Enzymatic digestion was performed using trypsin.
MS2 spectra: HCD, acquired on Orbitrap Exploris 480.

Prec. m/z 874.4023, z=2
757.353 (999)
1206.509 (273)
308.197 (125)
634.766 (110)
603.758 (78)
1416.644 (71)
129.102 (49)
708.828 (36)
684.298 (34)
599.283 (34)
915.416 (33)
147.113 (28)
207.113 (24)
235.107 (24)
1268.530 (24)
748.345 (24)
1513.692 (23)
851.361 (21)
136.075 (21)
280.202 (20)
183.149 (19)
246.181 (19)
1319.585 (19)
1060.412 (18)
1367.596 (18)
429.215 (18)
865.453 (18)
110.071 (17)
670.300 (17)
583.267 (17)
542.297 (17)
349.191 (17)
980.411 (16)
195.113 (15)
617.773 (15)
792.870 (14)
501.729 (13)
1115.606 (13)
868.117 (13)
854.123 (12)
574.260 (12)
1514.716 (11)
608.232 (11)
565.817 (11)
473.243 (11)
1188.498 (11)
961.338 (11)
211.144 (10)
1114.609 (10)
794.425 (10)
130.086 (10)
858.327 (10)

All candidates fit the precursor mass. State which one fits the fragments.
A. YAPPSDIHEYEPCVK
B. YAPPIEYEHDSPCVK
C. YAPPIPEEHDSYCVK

C = YAPPIPEEHDSYCVK. b and y ions matched to peaks: 11 for A, 14 for B and 17 for C.

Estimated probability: 0.99
Annotated peaks:
y1	147.113
y2	246.181
y3	349.191
y5	599.283
y7	851.361
y8	980.411
y10	1206.509
y10(2+)	603.758
y11	1319.585
y12	1416.644
y12(2+)	708.828
y13	1513.692
y13(2+)	757.353
y14(2+)	792.870
b2	235.107
b4	429.215
b5	542.297
y1-18	129.102
y1-17	130.086
y10-18	1188.498
y13-18(2+)	748.345
a2	207.113
internal-PI-28	183.149
internal-PP	195.113
internal-PI	211.144
internal-PPI	308.197
internal-PEEHD	608.232
imm(H)	110.071
imm(Y)	136.075